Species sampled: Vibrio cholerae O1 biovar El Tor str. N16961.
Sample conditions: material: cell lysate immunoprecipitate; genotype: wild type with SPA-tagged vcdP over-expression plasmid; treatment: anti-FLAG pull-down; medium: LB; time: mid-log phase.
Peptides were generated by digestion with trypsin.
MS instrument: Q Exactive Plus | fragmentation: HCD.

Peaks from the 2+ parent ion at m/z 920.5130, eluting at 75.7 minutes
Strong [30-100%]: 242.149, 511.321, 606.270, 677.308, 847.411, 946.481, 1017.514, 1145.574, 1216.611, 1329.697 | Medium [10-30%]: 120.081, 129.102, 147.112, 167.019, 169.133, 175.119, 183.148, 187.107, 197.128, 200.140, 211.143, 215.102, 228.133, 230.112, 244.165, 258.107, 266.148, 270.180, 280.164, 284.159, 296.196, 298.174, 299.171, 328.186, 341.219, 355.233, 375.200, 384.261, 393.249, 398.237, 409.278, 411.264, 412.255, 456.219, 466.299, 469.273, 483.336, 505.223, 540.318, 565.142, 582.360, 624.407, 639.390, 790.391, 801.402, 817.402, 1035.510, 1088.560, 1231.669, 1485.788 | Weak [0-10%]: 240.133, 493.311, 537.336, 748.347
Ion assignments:
* 147.11 = y(1) +K
* 505.22 = y(5)
* 606.27 = y(6) +T
* 677.31 = y(7) +A
* 790.39 = y(8) +L
* 847.41 = y(9) +G
* 946.48 = y(10) +V
* 1017.51 = y(11) +A
* 1088.56 = y(12) +A
* 1145.57 = y(13) +G
* 1216.61 = y(14) +A
* 1329.70 = y(15) +L
* 1485.79 = y(17) +GV
* 242.15 = b(3) +GAL
* 355.23 = b(4) +L
* 412.26 = b(5) +G
* 511.32 = b(6) +V
* 624.41 = b(7) +L
* 129.10 = y(1)-H2O
* 200.14 = y(2)-H2O
* 493.31 = b(6)-H2O
* 384.26 = a(5)
* 228.13 = AVG internal
* 230.11 = ATG internal
* 270.18 = LGV internal
* 299.17 = GAAV internal
* 341.22 = GVLA internal
Potential peptides:
  GALLGVLAGAAVGLATGDDAK	0.99
Modified residues: none
Monoisotopic mass: 1839.0102 Da
Mass error: +0.7 ppm
Bond coverage: 15 of 20
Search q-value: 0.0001
Protein match: Lipoprotein, putative (VC_1195, Q9KSR1)
Taxon: Vibrio cholerae
Precursor neutral mass: 1839.011 Da